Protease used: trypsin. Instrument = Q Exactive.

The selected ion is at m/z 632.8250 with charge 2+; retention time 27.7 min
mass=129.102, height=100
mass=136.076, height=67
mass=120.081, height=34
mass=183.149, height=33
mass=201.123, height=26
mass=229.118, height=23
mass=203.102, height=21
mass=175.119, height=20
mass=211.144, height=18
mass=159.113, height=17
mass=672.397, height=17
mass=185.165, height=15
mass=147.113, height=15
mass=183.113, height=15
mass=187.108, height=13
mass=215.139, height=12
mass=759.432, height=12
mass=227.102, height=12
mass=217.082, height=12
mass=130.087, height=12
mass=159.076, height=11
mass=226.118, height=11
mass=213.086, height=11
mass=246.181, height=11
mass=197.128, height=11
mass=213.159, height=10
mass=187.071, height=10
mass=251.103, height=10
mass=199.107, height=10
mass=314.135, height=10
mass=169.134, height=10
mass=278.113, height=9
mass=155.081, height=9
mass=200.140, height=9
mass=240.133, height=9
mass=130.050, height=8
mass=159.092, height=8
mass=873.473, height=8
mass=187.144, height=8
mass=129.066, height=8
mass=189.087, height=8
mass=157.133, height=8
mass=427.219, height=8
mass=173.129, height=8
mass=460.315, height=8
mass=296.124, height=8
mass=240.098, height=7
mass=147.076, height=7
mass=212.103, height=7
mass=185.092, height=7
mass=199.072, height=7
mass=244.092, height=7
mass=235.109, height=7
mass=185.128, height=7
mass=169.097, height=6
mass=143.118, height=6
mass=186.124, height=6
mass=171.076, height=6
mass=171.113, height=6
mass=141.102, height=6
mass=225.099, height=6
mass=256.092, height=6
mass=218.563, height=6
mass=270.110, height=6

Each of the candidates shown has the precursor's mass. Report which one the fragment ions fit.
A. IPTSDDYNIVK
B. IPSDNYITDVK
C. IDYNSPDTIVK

Answer: C
Matches (b and y ions) = 3 for A, 3 for B and 7 for C.

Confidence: 0.99
Peaks accounted for: 129.102 [y1-H2O], 130.087 [y1-NH3], 136.076 [imm. Y], 147.113 [y1], 201.123 [a2], 229.118 [b2], 246.181 [y2], 296.124 [internal PDT-H2O], 314.135 [internal PDT], 427.219 [internal PDTI], 460.315 [y4], 672.397 [y6], 759.432 [y7], 873.473 [y8]